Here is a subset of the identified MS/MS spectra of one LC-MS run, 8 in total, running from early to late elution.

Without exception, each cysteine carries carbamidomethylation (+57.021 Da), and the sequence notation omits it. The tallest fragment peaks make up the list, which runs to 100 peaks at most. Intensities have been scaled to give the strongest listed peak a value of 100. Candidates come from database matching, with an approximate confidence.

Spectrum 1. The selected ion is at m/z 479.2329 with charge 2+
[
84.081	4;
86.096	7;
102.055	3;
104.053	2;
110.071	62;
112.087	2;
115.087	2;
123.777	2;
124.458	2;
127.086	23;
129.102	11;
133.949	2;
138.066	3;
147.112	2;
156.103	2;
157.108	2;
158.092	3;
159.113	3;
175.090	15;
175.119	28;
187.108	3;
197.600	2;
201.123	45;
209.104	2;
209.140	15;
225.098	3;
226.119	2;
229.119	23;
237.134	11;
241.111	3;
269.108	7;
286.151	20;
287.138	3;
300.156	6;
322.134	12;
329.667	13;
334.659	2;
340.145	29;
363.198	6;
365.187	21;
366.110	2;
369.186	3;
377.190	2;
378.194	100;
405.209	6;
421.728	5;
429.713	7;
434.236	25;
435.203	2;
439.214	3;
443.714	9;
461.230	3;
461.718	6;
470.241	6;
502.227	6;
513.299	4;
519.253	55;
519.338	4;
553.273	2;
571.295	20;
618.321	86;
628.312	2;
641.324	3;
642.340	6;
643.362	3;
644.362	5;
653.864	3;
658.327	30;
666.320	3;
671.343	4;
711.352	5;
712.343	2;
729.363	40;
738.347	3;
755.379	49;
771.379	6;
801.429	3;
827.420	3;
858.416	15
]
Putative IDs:
* AMHVNTER, 99%
Mods: none
Chemical formula: C38H64N14O13S
Calculated mass: 956.4498 Da
Backbone bonds with an ion: 6 of 7
Organism: Toxoplasma gondii
Annotation: {"175.119": "y1", "405.209": "y3", "519.253": "y4", "618.321": "y5", "755.379": "y6", "378.194": "y6^2", "443.714": "y7^2", "340.145": "b3", "439.214": "b4", "157.108": "y1-H2O", "158.092": "y1-NH3", "286.151": "y2-H2O", "287.138": "y2-NH3", "502.227": "y4-NH3", "738.347": "y6-NH3", "369.186": "y6-H2O^2", "435.203": "y7-NH3^2", "322.134": "b3-H2O", "175.090": "a2", "209.140": "internal HV-CO", "237.134": "internal HV", "241.111": "internal MH-CO", "269.108": "internal MH", "102.055": "imm(E)", "104.053": "imm(M)", "110.071": "imm(H)", "112.087": "imm(R-NH3)"}

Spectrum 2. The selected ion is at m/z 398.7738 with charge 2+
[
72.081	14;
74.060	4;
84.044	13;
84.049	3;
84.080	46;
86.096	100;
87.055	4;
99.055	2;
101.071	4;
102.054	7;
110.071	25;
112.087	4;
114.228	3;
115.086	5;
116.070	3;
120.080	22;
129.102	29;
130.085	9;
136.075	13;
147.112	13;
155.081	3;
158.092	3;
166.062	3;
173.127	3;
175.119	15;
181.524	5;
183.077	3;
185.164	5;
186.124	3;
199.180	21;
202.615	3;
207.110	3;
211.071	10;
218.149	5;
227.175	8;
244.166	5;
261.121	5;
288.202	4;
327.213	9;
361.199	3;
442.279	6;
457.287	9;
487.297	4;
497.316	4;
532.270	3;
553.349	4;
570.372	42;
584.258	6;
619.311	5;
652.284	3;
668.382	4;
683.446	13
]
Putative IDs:
* ILLGRPK, 95%
Mods: none
Chemical formula: C37H69N11O8
Calculated mass: 795.5331 Da
Backbone bonds with an ion: 4 of 6
Organism: Toxoplasma gondii
Annotation: {"147.112": "y1", "244.166": "y2", "457.287": "y4", "570.372": "y5", "227.175": "b2", "129.102": "y1-H2O", "130.085": "y1-NH3", "553.349": "y5-NH3", "199.180": "a2", "327.213": "internal LGR", "84.080": "imm(K-NH3)", "86.096": "imm(L/I)", "112.087": "imm(R-NH3)"}

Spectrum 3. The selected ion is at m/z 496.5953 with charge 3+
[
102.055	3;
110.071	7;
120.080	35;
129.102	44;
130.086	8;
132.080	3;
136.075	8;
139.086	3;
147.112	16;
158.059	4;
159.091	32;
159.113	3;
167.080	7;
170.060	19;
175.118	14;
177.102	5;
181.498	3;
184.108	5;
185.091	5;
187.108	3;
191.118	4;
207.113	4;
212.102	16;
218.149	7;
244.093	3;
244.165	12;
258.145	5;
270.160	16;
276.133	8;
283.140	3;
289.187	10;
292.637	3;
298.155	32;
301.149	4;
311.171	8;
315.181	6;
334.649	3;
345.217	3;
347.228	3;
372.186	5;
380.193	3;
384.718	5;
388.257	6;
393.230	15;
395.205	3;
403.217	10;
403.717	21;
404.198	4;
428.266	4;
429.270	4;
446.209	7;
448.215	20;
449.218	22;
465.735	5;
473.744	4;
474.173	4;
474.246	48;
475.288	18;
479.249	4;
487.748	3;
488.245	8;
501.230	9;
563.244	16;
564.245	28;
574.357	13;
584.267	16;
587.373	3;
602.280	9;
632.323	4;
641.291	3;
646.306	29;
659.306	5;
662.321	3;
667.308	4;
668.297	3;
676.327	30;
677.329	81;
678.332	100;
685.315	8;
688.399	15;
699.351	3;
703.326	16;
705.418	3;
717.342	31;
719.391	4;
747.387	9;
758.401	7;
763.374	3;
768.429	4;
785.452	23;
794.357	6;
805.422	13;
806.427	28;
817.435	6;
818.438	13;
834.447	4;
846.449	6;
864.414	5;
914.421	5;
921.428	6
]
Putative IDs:
* KGDAETTPNVSVAAK, 99%
Mods: none
Chemical formula: C62H106N18O24
Calculated mass: 1486.7627 Da
Backbone bonds with an ion: 12 of 14
Organism: Toxoplasma gondii
Annotation: {"147.112": "y1", "218.149": "y2", "289.187": "y3", "388.257": "y4", "475.288": "y5", "574.357": "y6", "688.399": "y7", "785.452": "y8", "393.230": "y8^2", "301.149": "b3", "372.186": "b4", "501.230": "b5", "602.280": "b6", "703.326": "b7", "914.421": "b9", "129.102": "y1-H2O", "130.086": "y1-NH3", "768.429": "y8-NH3", "384.718": "y8-NH3^2", "283.140": "b3-H2O", "584.267": "b6-H2O", "292.637": "b6-H2O^2", "685.315": "b7-H2O", "102.055": "imm(E)"}
Probably co-isolated: AGFAGEDTPK (2+, m/z 496.74): y2 244.165, b3 276.133, y6 646.306, y7 717.342, y8 864.414, y9 921.428

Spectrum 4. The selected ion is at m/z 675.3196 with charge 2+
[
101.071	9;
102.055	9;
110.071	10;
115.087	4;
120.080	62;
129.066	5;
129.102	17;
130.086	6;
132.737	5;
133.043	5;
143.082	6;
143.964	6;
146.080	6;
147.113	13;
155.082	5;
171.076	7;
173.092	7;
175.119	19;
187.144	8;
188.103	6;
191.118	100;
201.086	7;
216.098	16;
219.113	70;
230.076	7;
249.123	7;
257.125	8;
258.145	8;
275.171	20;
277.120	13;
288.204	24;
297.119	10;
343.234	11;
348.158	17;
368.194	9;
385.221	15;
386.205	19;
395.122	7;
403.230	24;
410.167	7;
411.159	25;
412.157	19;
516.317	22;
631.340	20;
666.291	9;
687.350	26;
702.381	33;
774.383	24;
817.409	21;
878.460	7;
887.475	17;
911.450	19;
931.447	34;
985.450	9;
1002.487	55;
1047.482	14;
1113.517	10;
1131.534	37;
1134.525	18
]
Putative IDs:
* AFEANDADIQQK, 99%
Mods: none
Chemical formula: C57H88N16O22
Calculated mass: 1348.6259 Da
Backbone bonds with an ion: 10 of 11
Organism: Toxoplasma gondii
Annotation: {"147.113": "y1", "275.171": "y2", "403.230": "y3", "516.317": "y4", "631.340": "y5", "702.381": "y6", "817.409": "y7", "931.447": "y8", "1002.487": "y9", "1131.534": "y10", "219.113": "b2", "348.158": "b3", "129.102": "y1-H2O", "130.086": "y1-NH3", "258.145": "y2-NH3", "385.221": "y3-H2O", "386.205": "y3-NH3", "985.450": "y9-NH3", "1113.517": "y10-H2O", "191.118": "a2", "173.092": "internal EA-CO", "201.086": "internal EA", "230.076": "internal ND", "249.123": "internal FE-CO", "257.125": "internal QQ", "277.120": "internal FE", "101.071": "imm(Q)", "102.055": "imm(E)", "120.080": "imm(F)"}

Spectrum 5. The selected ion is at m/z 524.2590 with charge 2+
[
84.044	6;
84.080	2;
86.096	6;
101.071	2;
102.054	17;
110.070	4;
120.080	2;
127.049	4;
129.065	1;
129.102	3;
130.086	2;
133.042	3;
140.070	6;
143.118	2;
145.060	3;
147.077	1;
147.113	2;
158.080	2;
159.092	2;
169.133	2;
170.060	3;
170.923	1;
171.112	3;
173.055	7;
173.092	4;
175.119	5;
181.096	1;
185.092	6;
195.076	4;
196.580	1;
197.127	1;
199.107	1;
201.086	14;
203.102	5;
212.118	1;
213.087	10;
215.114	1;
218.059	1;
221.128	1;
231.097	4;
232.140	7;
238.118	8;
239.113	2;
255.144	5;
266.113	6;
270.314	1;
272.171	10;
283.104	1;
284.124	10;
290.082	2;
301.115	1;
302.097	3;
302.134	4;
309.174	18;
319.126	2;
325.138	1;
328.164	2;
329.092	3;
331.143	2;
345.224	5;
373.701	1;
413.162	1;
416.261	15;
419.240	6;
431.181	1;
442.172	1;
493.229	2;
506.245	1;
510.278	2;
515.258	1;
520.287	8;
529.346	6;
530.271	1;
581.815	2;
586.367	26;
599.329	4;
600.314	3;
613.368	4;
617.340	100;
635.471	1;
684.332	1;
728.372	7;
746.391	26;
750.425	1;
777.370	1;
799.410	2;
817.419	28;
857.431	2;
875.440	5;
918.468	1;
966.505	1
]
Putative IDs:
* ETAEPTFPR, 99%
Mods: none
Chemical formula: C46H70N12O16
Calculated mass: 1046.5033 Da
Backbone bonds with an ion: 8 of 8
Organism: Toxoplasma gondii
Annotation: {"175.119": "y1", "272.171": "y2", "419.240": "y3", "520.287": "y4", "617.340": "y5", "309.174": "y5^2", "817.419": "y7", "918.468": "y8", "231.097": "b2", "302.134": "b3", "431.181": "b4", "255.144": "y2-NH3", "599.329": "y5-H2O", "600.314": "y5-NH3", "728.372": "y6-H2O", "799.410": "y7-H2O", "213.087": "b2-H2O", "284.124": "b3-H2O", "413.162": "b4-H2O", "102.054": "a1", "203.102": "a2", "515.258": "precursor-H2O^2", "171.112": "internal PT-CO", "173.092": "internal TA", "181.096": "internal PT-H2O", "199.107": "internal PT", "201.086": "internal AE", "84.044": "imm(E-H2O)", "120.080": "imm(F)"}

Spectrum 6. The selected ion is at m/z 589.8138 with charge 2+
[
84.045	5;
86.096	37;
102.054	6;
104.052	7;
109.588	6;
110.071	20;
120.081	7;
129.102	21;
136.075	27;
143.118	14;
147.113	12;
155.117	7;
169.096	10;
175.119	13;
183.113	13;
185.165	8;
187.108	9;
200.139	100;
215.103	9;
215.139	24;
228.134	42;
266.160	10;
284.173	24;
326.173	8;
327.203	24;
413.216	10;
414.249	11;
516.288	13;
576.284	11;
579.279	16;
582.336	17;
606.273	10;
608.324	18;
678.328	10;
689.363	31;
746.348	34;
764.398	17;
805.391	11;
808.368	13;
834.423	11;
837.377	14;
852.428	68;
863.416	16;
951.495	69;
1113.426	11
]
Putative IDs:
* NLVYLYEHK, 99%
Mods: none
Chemical formula: C56H83N13O15
Calculated mass: 1177.6132 Da
Backbone bonds with an ion: 7 of 8
Organism: Toxoplasma gondii
Annotation: {"147.113": "y1", "284.173": "y2", "413.216": "y3", "576.284": "y4", "689.363": "y5", "852.428": "y6", "951.495": "y7", "228.134": "b2", "327.203": "b3", "129.102": "y1-H2O", "266.160": "y2-H2O", "834.423": "y6-H2O", "200.139": "a2", "84.045": "imm(E-H2O)", "86.096": "imm(L/I)", "102.054": "imm(E)", "110.071": "imm(H)", "136.075": "imm(Y)"}

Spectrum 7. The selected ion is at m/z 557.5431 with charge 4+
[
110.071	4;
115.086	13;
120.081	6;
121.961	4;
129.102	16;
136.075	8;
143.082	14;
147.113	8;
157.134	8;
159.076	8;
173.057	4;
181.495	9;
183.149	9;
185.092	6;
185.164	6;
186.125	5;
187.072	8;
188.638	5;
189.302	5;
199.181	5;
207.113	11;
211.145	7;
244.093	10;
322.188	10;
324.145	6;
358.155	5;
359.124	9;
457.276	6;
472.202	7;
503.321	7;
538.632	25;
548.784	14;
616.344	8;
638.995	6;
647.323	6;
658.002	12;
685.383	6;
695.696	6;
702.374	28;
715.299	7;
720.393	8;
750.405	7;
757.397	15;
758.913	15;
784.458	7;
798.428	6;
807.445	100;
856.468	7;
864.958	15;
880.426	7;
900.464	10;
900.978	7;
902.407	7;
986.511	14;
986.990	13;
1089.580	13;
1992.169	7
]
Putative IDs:
* AALGDADPLGEKAEEKETLAAK, 99%
Mods: none
Chemical formula: C95H159N25O36
Calculated mass: 2226.1380 Da
Backbone bonds with an ion: 11 of 21
Organism: Toxoplasma gondii
Annotation: {"147.113": "y1", "503.321": "y5", "1089.580": "y10", "702.374": "y13^2", "758.913": "y14^2", "807.445": "y15^2", "538.632": "y15^3", "864.958": "y16^2", "900.464": "y17^2", "638.995": "y18^3", "986.511": "y19^2", "658.002": "y19^3", "695.696": "y20^3", "143.082": "b2", "129.102": "y1-H2O", "750.405": "y14-NH3^2", "798.428": "y15-H2O^2", "115.086": "a2", "159.076": "internal DA-CO", "173.057": "internal GD", "183.149": "internal PL-CO", "187.072": "internal DA", "211.145": "internal PL", "244.093": "internal GDA"}

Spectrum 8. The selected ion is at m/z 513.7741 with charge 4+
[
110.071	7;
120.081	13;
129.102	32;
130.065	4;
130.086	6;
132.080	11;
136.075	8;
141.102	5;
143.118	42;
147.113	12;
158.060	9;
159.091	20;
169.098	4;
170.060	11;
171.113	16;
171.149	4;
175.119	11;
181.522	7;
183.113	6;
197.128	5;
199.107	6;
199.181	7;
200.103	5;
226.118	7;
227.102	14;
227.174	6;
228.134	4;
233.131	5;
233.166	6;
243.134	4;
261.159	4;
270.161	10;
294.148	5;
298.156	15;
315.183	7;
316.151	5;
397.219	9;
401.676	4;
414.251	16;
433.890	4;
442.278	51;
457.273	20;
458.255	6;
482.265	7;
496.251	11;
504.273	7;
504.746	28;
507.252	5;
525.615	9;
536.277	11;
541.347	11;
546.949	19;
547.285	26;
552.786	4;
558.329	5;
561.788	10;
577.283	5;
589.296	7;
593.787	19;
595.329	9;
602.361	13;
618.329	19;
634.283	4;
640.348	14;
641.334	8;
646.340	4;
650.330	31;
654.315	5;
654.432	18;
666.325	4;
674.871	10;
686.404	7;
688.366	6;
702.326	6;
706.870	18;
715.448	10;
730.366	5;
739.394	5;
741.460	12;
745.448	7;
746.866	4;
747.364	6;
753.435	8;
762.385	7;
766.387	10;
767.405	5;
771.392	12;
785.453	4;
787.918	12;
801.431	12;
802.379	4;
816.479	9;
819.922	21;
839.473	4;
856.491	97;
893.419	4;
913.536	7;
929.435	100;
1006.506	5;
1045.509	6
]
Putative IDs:
* WKVPEILDNHRQELM[Oxidation]K, 99%
Mods: oxidation on M15
Chemical formula: C91H146N26O26S
Calculated mass: 2051.0622 Da
Backbone bonds with an ion: 9 of 15
Organism: Toxoplasma gondii
Annotation: {"147.113": "y1", "294.148": "y2", "536.277": "y4", "593.787": "y9^2", "650.330": "y10^2", "433.890": "y10^3", "706.870": "y11^2", "771.392": "y12^2", "819.922": "y13^2", "546.949": "y13^3", "315.183": "b2", "414.251": "b3", "640.348": "b5", "753.435": "b6", "129.102": "y1-H2O", "130.086": "y1-NH3", "561.788": "y9-CH4SO^2", "618.329": "y10-CH4SO^2", "674.871": "y11-CH4SO^2", "739.394": "y12-CH4SO^2", "762.385": "y12-H2O^2", "787.918": "y13-CH4SO^2", "298.156": "b2-NH3", "482.265": "b8-H2O^2", "110.071": "imm(H)", "159.091": "imm(W)", "547.285": "y13^3 13C"}

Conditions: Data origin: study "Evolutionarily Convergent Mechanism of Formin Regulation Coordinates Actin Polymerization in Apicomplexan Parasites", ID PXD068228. Taxon: Toxoplasma gondii ME49. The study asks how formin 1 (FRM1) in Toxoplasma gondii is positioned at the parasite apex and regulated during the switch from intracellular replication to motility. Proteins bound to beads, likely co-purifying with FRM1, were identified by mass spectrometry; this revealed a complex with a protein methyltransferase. Sample details: strain: ME49; extract: in-gel tryptic digest. Protease for the digest: trypsin. Acquired on Orbitrap Eclipse.